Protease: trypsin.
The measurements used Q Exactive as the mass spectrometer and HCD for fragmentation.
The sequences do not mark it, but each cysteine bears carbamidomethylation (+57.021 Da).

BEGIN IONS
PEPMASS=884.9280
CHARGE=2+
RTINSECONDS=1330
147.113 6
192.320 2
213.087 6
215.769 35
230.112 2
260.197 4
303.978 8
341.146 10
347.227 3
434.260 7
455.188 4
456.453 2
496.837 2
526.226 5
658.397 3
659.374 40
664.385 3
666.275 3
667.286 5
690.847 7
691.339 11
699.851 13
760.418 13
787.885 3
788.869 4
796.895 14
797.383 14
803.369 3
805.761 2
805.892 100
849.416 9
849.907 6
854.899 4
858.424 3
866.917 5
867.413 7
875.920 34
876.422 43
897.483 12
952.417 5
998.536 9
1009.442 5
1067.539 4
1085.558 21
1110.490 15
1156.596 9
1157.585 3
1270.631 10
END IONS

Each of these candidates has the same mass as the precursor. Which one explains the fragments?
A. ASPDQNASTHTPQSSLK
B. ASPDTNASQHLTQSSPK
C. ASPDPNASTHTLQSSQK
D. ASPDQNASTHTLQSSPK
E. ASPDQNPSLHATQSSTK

ASPDQNASTHTPQSSLK, choice A. For the b and y ions, the match counts are 16 for A, 7 for B, 4 for C, 13 for D and 6 for E.

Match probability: 0.99
Marked peaks: 147.113 is y1 | 260.197 is y2 | 347.227 is y3 | 434.260 is y4 | 659.374 is y6 | 760.418 is y7 | 897.483 is y8 | 998.536 is y9 | 1085.558 is y10 | 1156.596 is y11 | 1270.631 is y12 | 699.851 is y13^2 | 805.892 is y15^2 | 849.416 is y16^2 | 1009.442 is b10 | 1110.490 is b11 | 1067.539 is y10-18 | 690.847 is y13-18^2 | 691.339 is y13-17^2 | 796.895 is y15-18^2 | 797.383 is y15-17^2 | 666.275 is b7-18 | 803.369 is b16-17^2 | 875.920 is precursor-18^2 | 876.422 is precursor-17^2 | 213.087 is internal PD | 341.146 is internal PDQ | 455.188 is internal PDQN | 526.226 is internal PDQNA